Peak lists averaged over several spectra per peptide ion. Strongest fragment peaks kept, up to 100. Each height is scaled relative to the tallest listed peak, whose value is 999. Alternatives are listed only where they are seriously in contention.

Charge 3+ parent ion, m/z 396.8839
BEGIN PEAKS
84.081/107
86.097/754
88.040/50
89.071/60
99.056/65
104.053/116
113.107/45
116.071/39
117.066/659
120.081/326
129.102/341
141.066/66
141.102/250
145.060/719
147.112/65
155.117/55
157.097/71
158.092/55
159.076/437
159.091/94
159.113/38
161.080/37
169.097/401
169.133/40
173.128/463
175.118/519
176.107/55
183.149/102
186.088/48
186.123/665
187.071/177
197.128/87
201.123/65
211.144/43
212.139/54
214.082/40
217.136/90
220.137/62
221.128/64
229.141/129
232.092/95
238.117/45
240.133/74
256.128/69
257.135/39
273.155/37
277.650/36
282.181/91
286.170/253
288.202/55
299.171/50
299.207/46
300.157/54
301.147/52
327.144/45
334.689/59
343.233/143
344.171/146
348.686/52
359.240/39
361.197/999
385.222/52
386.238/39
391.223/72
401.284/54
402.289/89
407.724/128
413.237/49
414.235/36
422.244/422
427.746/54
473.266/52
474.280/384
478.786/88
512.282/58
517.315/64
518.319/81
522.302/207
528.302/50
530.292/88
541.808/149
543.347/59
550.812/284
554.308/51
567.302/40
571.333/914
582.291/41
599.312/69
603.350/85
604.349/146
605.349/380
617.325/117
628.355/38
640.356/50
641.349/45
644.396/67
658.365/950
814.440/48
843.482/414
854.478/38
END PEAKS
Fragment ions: 361.197 [y2], 658.365 [y5], 571.333 [y4], 86.097 [imm(L/I)], 145.060 [b2], 117.066 [a2], 175.118 [y1], 173.128 [internal SI-CO], 474.280 [y3], 286.170 [y4^2+], 344.171 [y2-NH3], 183.149 [internal PI-CO], 232.092 [b3], 159.091 [imm(W)], 201.123 [internal SI], 158.092 [y1-NH3], 301.147 [b6-NH3^2+], 554.308 [y4-NH3], 640.356 [y5-H2O], 211.144 [internal PI], 214.082 [b3-H2O], 257.135 [b5-H2O^2+]
Top hit: SGSIK(+58.01)SPIWR [secure]
Mods: carboxymethylation on K5
Elemental formula: C53H85N15O16
Monoisotopic mass: 1187.6299 Da
Protein: Large ribosomal subunit protein uL4 (rplD, P60723)
Position in protein: 70-79
Residues the ladder does not order: S1-G2, I4-K5

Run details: Sample species: Escherichia coli. Spectra were acquired by HCD fragmentation.